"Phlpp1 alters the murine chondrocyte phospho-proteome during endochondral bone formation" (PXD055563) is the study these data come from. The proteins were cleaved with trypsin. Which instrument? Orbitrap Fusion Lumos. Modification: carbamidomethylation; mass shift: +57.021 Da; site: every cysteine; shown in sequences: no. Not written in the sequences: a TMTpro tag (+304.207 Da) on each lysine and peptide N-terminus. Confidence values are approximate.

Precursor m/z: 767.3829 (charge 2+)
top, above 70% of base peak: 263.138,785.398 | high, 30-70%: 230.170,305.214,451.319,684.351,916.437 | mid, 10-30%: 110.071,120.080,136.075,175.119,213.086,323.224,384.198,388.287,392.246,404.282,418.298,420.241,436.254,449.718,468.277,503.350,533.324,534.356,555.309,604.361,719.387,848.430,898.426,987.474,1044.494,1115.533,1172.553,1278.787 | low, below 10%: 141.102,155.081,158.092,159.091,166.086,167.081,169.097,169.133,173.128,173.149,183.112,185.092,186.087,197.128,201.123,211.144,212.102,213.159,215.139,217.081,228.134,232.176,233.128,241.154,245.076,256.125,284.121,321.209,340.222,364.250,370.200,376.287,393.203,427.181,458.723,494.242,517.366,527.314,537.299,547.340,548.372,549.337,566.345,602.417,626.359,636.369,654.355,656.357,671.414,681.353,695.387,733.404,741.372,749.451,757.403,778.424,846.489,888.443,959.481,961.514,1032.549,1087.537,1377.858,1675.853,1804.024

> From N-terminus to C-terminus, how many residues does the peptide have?
The peptide is 12 residues long.

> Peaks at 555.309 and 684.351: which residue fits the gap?
That is a gap of 129.042, so it matches glutamate (E) (residue mass 129.043).

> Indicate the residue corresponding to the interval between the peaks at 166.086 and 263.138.
For a gap of 97.052, the match is proline (P), with residue mass 97.053.

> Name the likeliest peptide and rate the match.
SYETMAGAGVPF (99%)

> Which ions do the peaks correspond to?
{"166.086": "y1", "263.138": "y2", "392.246": "b1", "555.309": "b2", "684.351": "b3", "785.398": "b4", "916.437": "b5", "987.474": "b6", "1044.494": "b7", "1115.533": "b8", "1172.553": "b9", "537.299": "b2-H2O", "898.426": "b5-H2O", "364.250": "a1", "527.314": "a2", "656.357": "a3", "757.403": "a4", "888.443": "a5", "959.481": "a6", "1087.537": "a8", "186.087": "GAG internal", "228.134": "AGV internal", "120.080": "imm F", "136.075": "imm Y", "305.214": "cleaved tag"}